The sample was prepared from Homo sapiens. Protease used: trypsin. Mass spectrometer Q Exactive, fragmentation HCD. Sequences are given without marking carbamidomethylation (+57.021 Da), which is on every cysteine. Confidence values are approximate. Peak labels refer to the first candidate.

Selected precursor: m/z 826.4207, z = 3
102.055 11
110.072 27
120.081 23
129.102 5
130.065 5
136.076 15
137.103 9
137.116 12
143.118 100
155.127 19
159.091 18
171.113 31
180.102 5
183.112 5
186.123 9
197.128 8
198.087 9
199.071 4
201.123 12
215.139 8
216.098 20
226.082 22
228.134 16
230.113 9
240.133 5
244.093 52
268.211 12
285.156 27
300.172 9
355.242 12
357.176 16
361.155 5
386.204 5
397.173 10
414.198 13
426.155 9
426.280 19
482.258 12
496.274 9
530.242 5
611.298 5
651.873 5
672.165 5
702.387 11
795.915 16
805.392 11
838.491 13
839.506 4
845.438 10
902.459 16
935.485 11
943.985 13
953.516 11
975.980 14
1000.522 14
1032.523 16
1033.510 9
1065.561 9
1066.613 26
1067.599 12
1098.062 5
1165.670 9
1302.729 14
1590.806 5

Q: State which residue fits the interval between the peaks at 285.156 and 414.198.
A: Observed difference: 129.042. Matching residue: glutamate (E). Residue mass: 129.043.

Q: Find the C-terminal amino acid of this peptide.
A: The residue is lysine (K).

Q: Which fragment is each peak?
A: immonium E 102.06; immonium H 110.07; immonium F 120.08; y1-H2O 137.12; a2 143.12; y1 155.13; b2 171.11; int. SI-H2O 183.11; int. SI 201.12; int. NE-CO 216.10; int. NE-H2O 226.08; int. LN 228.13; int. NE 244.09; y2 268.21; b3 285.16; y3 355.24; int. LNE 357.18; int. M[Oxidation]NV 361.16; a4 386.20; b4-NH3 397.17; b4 414.20; int. CQH 426.16; y4 426.28; y11++ 651.87; y6 702.39; y13++ 795.92; y7 838.49; y14++ 845.44; y15++ 902.46; y16-CH4SO++ 943.99; y8 953.52; y16++ 975.98; y17-CH4SO++ 1000.52; y17++ 1032.52; y9 1066.61; y10 1165.67; y11 1302.73; y13 1590.81

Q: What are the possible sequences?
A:
- GLNELM[Oxidation]NVCQHVLDK[Label:13C(6)15N(2)]FEASIK[Label:13C(6)15N(2)] [almost certain, 99%]

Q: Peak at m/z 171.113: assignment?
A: m/z 171.113 is b2: the first 2 residues (GL), charge 1+.

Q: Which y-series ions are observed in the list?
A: y1, y2, y3, y4, y6, y7, y8, y9, y10, y11, y13, y14, y15, y16 and y17.

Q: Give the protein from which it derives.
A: DNA-directed RNA polymerases I and III subunit RPAC2 (POLR1D, P0DPB6), residues 99 to 119.

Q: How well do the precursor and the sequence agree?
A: The computed m/z is 826.4214; the error is therefore -0.9 ppm.